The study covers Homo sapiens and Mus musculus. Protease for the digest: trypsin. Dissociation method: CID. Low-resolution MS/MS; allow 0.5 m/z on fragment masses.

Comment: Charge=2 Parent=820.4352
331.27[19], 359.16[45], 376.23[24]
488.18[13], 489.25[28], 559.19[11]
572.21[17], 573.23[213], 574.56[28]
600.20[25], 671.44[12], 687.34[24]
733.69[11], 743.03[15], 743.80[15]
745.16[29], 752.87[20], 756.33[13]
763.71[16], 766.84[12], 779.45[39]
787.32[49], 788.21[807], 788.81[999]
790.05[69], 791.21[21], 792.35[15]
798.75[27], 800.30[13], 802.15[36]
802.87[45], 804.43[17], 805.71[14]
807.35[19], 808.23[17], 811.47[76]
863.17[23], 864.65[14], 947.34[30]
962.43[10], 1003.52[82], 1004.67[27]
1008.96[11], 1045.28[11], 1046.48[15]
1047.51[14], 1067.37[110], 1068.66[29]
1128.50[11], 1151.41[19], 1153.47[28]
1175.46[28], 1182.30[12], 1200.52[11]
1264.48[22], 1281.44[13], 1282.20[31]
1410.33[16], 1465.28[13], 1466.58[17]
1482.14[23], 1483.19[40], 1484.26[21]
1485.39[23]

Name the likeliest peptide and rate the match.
{"[+229.1629]-EVDGM[+15.9949]GTSEIK[+229.1629]": "almost certain, 98%"}

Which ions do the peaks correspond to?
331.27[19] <none>, 359.16[45] <none>, 376.23[24] <y1>
488.18[13] <none>, 489.25[28] <y2>, 559.19[11] <none>
572.21[17] <none>, 573.23[213] <b3>, 574.56[28] <none>
600.20[25] <y3-H2O>, 671.44[12] <none>, 687.34[24] <y4-H2O>
733.69[11] <none>, 743.03[15] <none>, 743.80[15] <none>
745.16[29] <none>, 752.87[20] <none>, 756.33[13] <none>
763.71[16] <none>, 766.84[12] <none>, 779.45[39] <none>
787.32[49] <none>, 788.21[807] <none>, 788.81[999] <none>
790.05[69] <none>, 791.21[21] <none>, 792.35[15] <none>
798.75[27] <none>, 800.30[13] <none>, 802.15[36] <none>
802.87[45] <none>, 804.43[17] <none>, 805.71[14] <none>
807.35[19] <none>, 808.23[17] <none>, 811.47[76] <p-H2O++>
863.17[23] <none>, 864.65[14] <none>, 947.34[30] <none>
962.43[10] <none>, 1003.52[82] <none>, 1004.67[27] <none>
1008.96[11] <none>, 1045.28[11] <none>, 1046.48[15] <none>
1047.51[14] <none>, 1067.37[110] <y8>, 1068.66[29] <none>
1128.50[11] <none>, 1151.41[19] <none>, 1153.47[28] <none>
1175.46[28] <none>, 1182.30[12] <none>, 1200.52[11] <none>
1264.48[22] <none>, 1281.44[13] <none>, 1282.20[31] <none>
1410.33[16] <none>, 1465.28[13] <none>, 1466.58[17] <none>
1482.14[23] <none>, 1483.19[40] <none>, 1484.26[21] <none>
1485.39[23] <none>

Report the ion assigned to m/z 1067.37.
mz=1067.37; ion=y8; description=the last 8 residues (GMGTSEIK), charge 1+

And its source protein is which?
Ryanodine receptor 2 (RYR2, Q92736, Homo sapiens), residues 345 to 355 (shared; other genes: 1).

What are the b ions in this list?
b3.

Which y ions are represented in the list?
y1, y2 and y8.